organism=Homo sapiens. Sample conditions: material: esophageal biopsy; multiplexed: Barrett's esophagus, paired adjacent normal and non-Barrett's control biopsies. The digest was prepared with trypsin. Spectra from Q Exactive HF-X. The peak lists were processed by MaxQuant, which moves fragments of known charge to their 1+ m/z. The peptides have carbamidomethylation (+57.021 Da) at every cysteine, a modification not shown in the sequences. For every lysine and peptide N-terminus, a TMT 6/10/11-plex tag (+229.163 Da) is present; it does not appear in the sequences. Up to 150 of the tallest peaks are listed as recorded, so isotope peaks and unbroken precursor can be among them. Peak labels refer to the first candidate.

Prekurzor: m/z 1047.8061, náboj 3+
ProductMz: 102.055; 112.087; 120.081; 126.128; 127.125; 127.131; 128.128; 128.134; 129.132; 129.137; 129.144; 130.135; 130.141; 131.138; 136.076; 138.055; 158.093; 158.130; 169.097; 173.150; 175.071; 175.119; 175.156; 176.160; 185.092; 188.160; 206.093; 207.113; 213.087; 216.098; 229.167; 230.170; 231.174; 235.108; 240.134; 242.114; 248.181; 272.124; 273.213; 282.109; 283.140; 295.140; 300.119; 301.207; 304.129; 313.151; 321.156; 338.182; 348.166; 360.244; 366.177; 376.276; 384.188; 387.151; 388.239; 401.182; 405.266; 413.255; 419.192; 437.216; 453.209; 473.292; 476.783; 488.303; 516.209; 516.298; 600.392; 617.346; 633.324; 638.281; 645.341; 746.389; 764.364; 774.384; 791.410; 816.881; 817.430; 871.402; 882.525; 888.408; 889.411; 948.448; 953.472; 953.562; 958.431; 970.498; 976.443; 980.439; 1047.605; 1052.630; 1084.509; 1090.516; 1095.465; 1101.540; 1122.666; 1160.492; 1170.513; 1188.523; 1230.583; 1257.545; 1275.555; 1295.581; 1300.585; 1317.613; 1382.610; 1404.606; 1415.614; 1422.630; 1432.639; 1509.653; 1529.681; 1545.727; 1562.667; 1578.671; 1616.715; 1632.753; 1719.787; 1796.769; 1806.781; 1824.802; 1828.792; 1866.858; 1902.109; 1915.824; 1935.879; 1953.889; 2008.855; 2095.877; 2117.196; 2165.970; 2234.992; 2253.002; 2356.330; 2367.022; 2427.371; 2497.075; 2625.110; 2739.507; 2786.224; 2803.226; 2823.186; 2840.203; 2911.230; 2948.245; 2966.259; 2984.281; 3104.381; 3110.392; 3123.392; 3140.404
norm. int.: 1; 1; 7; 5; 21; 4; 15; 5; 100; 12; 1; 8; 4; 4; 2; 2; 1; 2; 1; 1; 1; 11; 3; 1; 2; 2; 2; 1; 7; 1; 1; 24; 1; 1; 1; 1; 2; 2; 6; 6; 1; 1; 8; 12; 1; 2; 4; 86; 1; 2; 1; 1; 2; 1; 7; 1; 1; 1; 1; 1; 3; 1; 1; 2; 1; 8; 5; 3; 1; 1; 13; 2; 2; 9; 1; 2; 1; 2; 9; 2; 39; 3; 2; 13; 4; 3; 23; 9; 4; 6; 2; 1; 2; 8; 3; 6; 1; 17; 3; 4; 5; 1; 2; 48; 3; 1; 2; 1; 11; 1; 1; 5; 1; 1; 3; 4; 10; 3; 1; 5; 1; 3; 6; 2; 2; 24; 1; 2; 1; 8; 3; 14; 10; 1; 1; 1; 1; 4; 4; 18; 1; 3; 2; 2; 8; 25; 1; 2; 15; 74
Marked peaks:
mz,ion
175.119,y1 +R
338.182,y2 +Y
453.209,y3 +D
970.498,y5 +CK
1101.540,y6 +M
1230.583,y7 +E
1317.613,y8 +S
1432.639,y9 +D
1545.727,y10 +L
1632.753,y11 +S
816.881,y11^2+
1719.787,y12 +S
1866.858,y13 +F
1953.889,y14 +S
2165.970,y16 +PD
2253.002,y17 +S
2497.075,y19 +ED
301.207,b1 +A
388.239,b2 +S
516.298,b3 +Q
645.341,b4 +E
774.384,b5 +E
889.411,b6 +D
976.443,b7 +S
1188.523,b9 +PD
1275.555,b10 +S
1422.630,b11 +F
1509.653,b12 +S
1824.802,b15 +SLD
158.093,y1-NH3
321.156,y2-NH3
953.472,y5-NH3
1084.509,y6-NH3
1300.585,y8-NH3
1415.614,y9-NH3
764.364,y10-H2O^2+
1935.879,y14-H2O
2234.992,y17-H2O
2823.186,y22-H2O
871.402,b6-H2O
958.431,b7-H2O
1170.513,b9-H2O
1257.545,b10-H2O
1404.606,b11-H2O
1578.671,b13-H2O
1806.781,b15-H2O
2786.224,b21-H2O
273.213,a1
360.244,a2
488.303,a3
617.346,a4
746.389,a5
948.448,a7
175.071,int(SS)
185.092,int(SP)
207.113,int(SF-CO)
213.087,int(PD)
216.098,int(SQ)
235.108,int(SF)
282.109,int(DSP-H2O)
300.119,int(DSP)
387.151,int(QEE)
473.292,int(KD)
633.324,int(CKD)
102.055,imm E
112.087,imm R-NH3
120.081,imm F
136.076,imm Y
230.170,intact tag
126.128,tag reporter
127.125,tag reporter
127.131,tag reporter
128.128,tag reporter
128.134,tag reporter
129.132,tag reporter
129.137,tag reporter
129.144,tag reporter
130.135,tag reporter
130.141,tag reporter
131.138,tag reporter
231.174,intact tag isotope
Call: ASQEEDSPDSFSSLDSEMCKDYR
Confidence in the match: firm
Calculated monoisotopic mass: 3140.3956 Da
Precursor error: +0.3 ppm
Intensity explained: 70%
Cleavages seen: 20 of 22
Protein: Serine protease inhibitor Kazal-type 5 (SPINK5, Q9NQ38)
Protein's organism: Homo sapiens
Order taken from the database: P8-D9, C19-K20